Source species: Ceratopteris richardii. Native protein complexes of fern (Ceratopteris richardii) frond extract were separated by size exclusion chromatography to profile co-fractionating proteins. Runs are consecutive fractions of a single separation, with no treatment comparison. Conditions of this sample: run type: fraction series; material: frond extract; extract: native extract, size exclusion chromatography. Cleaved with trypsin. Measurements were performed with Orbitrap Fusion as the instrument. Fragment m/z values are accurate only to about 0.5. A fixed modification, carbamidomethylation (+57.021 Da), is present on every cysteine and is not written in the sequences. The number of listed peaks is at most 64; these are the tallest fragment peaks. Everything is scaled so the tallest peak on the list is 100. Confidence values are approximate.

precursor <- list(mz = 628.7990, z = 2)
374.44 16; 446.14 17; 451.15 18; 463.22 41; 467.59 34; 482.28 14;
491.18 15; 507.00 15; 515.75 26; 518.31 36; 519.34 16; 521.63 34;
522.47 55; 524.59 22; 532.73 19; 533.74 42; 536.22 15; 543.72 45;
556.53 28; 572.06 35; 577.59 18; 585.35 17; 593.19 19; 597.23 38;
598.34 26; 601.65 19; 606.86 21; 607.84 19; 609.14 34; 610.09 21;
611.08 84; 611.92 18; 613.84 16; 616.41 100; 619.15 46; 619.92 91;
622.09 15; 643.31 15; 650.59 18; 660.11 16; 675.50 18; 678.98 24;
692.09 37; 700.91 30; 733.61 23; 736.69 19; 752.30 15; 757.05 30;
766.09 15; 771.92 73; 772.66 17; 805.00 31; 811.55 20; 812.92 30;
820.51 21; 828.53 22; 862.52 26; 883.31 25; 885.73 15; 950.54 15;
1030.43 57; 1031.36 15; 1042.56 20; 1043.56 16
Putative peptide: ILFM(ox)EEAEMK - tentative, 60% or ILFMEEAEM(ox)K - doubtful, 30%
The site of the modification is ambiguous.
Protein match: NAD(P)-binding domain-containing protein (KP509_10G087800, A0A8T2U710); Protein positions: 271-280; Taxon: Ceratopteris richardii; Neutral mass: 1255.583 Da
Marked peaks under the best match:
mz,ion
515.75,y8^2
619.92,parent-H2O^2
883.31,y7
1030.43,y8
1031.36,y8 13C